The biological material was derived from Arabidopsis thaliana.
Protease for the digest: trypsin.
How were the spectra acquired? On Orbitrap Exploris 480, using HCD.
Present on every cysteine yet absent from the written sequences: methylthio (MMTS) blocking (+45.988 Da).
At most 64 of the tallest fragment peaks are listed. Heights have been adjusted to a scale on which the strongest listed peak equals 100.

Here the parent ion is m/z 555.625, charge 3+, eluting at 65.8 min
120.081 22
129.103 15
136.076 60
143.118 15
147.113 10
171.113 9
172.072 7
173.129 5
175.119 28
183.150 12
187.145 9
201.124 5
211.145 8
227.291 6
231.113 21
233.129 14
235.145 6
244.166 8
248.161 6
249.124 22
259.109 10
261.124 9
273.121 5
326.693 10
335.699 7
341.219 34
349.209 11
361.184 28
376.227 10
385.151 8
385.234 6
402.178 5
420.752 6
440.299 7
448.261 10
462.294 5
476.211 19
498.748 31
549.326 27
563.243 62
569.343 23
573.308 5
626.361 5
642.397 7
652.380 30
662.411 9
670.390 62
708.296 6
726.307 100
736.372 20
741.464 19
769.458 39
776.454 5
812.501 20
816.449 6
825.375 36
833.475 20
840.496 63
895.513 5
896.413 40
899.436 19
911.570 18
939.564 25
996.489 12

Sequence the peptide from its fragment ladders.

The precursor ion at m/z 555.625 carries charge 3+, so its neutral mass is 1663.853 Da.

y fragments, read from the C-terminus, starting with one water and one proton (19.018):
y1 175.119: +156.101 = R
y(n) 361.184: +186.065 = a gap that may be W, or A + D, or E + G (this step gives no order)
y(n) 476.211: +115.027 = D
y(n) 563.243: +87.032 = S
y(n) 726.307: +163.064 = Y
y(n) 825.375: +99.068 = V
y(n) 896.413: +71.038 = A
Going from the last y ion to the whole peptide (MH+): 768.45 = unidentified residues

b series, N-terminal end first, starting from the mass of a proton (1.007):
b(n) 440.299: +439.292 = unidentified residues
b(n) 569.343: +129.044 = a mass that would fit E
b(n) 670.390: +101.047 = T
b(n) 769.458: +99.068 = V
b(n) 840.496: +71.038 = A
b(n) 939.564: +99.068 = V

That gives <439.292><129.044>TVAVYSD<186.065>R; these steps do not settle the rest.

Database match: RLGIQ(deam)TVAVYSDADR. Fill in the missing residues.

439.292 Da is RLGI, whose residues add up to 439.291.
129.044 Da is Q(deam), whose residues add up to 129.043.
186.065 Da is AD, whose residues add up to 186.064.
Whole peptide: calculated 1663.853 Da, measured 1663.853.

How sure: 99%
Peak labels: y1+ at 175.119, y3+ at 361.184, y4+ at 476.211, y5+ at 563.243, y6+ at 726.307, y7+ at 825.375, y8+ at 896.413, b4+ at 440.299, b5+ at 569.343, b6+ at 670.390, b6++ at 335.699, b7+ at 769.458, b7++ at 385.234, b8+ at 840.496, b8++ at 420.752, b9+ at 939.564, y2-NH3+ at 273.121, y6-H2O+ at 708.296, b6-H2O+ at 652.380, b6-H2O++ at 326.693, b7-H2O++ at 376.227, a6+ at 642.397, a7+ at 741.464, a8+ at 812.501, a9+ at 911.570, int(LG-CO) at 143.118, int(LG) at 171.113, int(TV-CO) at 173.129, int(TV) at 201.124, imm Y at 136.076